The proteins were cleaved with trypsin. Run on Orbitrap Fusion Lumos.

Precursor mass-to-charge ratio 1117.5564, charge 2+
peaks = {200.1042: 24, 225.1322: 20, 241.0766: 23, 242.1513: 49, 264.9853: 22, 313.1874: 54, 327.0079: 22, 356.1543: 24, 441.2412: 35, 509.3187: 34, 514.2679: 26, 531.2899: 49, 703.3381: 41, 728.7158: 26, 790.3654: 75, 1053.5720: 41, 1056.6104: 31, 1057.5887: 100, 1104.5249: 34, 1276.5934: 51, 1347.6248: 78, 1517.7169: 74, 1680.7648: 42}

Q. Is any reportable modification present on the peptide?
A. None.

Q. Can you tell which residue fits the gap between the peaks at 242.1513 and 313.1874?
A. Gap 71.0361: alanine (A), residue mass 71.0371.

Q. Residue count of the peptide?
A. It has 22 residues.

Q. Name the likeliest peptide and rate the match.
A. AGIAQLYGIAGDTNVSGDQQQK - firm, 99%

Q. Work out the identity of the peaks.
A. 200.1042 (int. AQ) | 242.1513 (b3) | 313.1874 (b4) | 441.2412 (b5) | 514.2679 (y4-NH3) | 531.2899 (y4) | 703.3381 (y6) | 790.3654 (y7) | 1104.5249 (y10) | 1276.5934 (y12) | 1347.6248 (y13) | 1517.7169 (y15) | 1680.7648 (y16)